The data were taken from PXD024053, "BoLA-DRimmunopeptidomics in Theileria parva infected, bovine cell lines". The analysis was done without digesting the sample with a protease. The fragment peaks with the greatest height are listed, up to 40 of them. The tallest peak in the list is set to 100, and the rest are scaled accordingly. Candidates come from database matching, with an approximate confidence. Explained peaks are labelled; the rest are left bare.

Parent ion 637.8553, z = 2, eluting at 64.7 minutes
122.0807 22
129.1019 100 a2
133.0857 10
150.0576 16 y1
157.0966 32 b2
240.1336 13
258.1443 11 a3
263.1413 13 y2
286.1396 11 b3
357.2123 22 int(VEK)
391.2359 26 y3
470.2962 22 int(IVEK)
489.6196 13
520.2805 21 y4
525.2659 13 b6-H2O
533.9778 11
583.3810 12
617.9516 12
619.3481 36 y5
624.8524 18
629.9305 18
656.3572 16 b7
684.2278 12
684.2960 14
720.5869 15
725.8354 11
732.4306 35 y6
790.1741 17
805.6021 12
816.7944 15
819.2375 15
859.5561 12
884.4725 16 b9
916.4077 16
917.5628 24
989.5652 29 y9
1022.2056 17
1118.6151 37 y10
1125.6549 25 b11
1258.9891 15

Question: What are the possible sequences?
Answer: GVEGSLIVEKIM
Estimated probability: 0.99
Not ruled out: none close